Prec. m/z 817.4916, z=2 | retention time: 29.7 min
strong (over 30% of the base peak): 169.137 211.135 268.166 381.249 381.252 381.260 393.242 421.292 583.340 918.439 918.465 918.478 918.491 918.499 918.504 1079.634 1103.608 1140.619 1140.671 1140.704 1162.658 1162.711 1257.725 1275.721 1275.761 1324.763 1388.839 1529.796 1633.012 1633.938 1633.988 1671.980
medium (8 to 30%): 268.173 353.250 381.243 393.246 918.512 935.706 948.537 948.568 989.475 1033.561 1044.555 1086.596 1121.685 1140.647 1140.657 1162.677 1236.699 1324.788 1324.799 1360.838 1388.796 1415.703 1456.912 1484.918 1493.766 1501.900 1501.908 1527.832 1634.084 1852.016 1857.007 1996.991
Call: LPVAINGNGPTKILLN 0.90
Mods: none | Elemental formula: C74H128N20O21 | Matched intensity: 22% | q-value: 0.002 | Taxon: Homo sapiens
Peak identities: b4 at 381.249, b13 at 1275.761, b13-H2O at 1257.725, b12 at 1162.658, p at 1633.988, b14 at 1388.839, y13 at 1324.763, b15 at 1501.908, b15-NH3 at 1484.918, a14 at 1360.838, y12-NH3 at 1236.699, y11 at 1140.647, a4 at 353.250

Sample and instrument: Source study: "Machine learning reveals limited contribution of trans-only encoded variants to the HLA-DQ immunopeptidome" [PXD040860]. The sample was sourced from Homo sapiens. Recorded for this sample: run type: fraction series; strain: IHW09063; material: HLA-homozygous B lymphoblastoid cells; medium: RPMI with 15% fetal bovine serum and sodium pyruvate; extract: HLA-DQ-bound peptides (SPVL3 antibody affinity eluate); fraction: RP-HPLC fraction 22. The peptides under study were measured in the absence of a protease digestion step. The peptides were measured on TripleTOF 5600.